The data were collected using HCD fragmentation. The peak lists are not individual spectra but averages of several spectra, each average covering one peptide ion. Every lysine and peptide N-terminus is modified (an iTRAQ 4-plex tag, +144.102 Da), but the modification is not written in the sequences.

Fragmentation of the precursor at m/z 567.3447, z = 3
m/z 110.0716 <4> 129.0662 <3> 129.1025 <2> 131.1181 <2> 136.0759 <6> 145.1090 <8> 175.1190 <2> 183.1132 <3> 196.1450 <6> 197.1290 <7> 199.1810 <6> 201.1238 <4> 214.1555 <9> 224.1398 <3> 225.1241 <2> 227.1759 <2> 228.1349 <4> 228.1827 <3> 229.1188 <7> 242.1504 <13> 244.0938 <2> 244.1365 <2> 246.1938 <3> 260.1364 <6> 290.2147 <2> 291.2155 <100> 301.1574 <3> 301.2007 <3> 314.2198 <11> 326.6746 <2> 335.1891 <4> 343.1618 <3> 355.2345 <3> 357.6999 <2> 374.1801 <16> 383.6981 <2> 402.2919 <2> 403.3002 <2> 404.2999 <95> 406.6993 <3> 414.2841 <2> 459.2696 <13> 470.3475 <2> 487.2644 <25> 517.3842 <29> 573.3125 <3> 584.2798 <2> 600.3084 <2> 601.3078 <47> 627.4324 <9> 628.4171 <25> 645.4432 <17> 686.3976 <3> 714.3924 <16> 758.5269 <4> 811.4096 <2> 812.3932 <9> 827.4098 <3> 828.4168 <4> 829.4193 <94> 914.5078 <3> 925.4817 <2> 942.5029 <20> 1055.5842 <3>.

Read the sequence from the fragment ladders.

The precursor sits at m/z 567.3447 with charge 3+, so the neutral mass is 1699.012 Da.

y series, read from the C-terminus, starting from water plus a proton (19.018):
y1 291.2155: +272.1977 = K(+144.10)
y2 404.2999: +113.0844 = L/I
y3 517.3842: +113.0843 = L/I
y4 645.4432: +128.0590 = Q
y5 758.5269: +113.0837 = L/I
What is left from the last y ion to MH+: 941.49 = a stretch of undetermined residues

b ions, from the N-terminus, starting at a proton (1.007):
b1 260.1364: +259.1291 = D with the terminal +144.10
b2 374.1801: +114.0437 = N
b3 487.2644: +113.0843 = L/I
b4 601.3078: +114.0434 = N
b5 714.3924: +113.0846 = L/I
b6 829.4193: +115.0269 = D
b7 942.5029: +113.0836 = L/I
b8 1055.5842: +113.0813 = L/I

The matching sequence is DNLNLDLIQIIK, which has a calculated mass of 1699.012 Da. The mass differences alone cannot distinguish L from I.

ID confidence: firm, 99%
Interpreted peaks: 291.2155: y1, 404.2999: y2, 829.4193: b6, 601.3078: b4, 517.3842: y3, 628.4171: y4-NH3, 487.2644: b3, 942.5029: b7, 645.4432: y4, 714.3924: b5, 374.1801: b2, 459.2696: a3, 242.1504: int IQ, 214.1555: int IQ-CO, 627.4324: y4-H2O, 812.3932: b6-NH3, 145.1090: cleaved tag, 229.1188: int LD, 199.1810: int LI-CO, 260.1364: b1, 758.5269: y5, 201.1238: int LD-CO, 228.1349: int NL, 573.3125: a4, 914.5078: a7, 686.3976: a5, 355.2345: int LIQ, 343.1618: int NLD, 1055.5842: b8, 811.4096: b6-H2O, 584.2798: b4-NH3, 227.1759: int LI, 925.4817: b7-NH3